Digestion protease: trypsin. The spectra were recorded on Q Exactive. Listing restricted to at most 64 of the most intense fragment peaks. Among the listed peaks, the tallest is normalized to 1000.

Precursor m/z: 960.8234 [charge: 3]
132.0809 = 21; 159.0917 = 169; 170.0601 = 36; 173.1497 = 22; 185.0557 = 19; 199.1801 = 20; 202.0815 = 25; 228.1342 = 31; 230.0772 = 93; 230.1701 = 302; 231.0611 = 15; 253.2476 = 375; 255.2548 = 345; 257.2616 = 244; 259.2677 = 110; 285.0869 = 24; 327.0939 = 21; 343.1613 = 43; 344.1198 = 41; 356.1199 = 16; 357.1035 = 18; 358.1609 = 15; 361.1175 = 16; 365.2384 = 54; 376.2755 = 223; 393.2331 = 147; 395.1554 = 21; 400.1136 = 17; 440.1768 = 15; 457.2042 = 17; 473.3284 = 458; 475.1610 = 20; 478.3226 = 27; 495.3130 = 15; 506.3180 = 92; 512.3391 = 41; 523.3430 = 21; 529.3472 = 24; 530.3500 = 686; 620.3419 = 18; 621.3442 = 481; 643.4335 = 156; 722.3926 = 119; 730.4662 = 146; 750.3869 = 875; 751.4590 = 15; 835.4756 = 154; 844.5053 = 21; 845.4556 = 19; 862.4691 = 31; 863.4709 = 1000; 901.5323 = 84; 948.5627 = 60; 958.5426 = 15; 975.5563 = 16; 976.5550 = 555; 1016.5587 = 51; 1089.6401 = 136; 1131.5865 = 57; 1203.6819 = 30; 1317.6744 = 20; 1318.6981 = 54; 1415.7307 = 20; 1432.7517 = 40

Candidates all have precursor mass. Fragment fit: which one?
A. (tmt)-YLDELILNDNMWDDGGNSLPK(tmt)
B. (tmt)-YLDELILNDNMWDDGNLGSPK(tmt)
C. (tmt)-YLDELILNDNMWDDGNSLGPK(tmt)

(C)
A count of matched b and y ions gives 17 for A, 18 for B and 20 for C.

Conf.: secure
Fragment annotation: 159.09 -> W immonium | 202.08 -> internal-NS | 228.13 -> internal-LN | 230.08 -> internal-ND | 230.17 -> whole tag | 231.06 -> internal-DD | 343.16 -> internal-LND | 344.12 -> internal-NDN | 358.16 -> internal-LDE | 361.12 -> internal-DNM | 365.24 -> a1 | 376.28 -> y1 | 393.23 -> b1 | 457.20 -> internal-LNDN | 473.33 -> y2 | 475.16 -> internal-NDNM | 478.32 -> a2 | 506.32 -> b2 | 512.34 -> y3-H2O | 530.35 -> y3 | 621.34 -> b3 | 643.43 -> y4 | 722.39 -> a4 | 730.47 -> y5 | 750.39 -> b4 | 835.48 -> a5 | 844.51 -> y6 | 845.46 -> b5-H2O | 863.47 -> b5 | 901.53 -> y7 | 948.56 -> a6 | 958.54 -> b6-H2O | 976.56 -> b6 | 1016.56 -> y8 | 1089.64 -> b7 | 1131.59 -> y9 | 1203.68 -> b8 | 1317.67 -> y10 | 1318.70 -> b9 | 1415.73 -> b10-NH3 | 1432.75 -> b10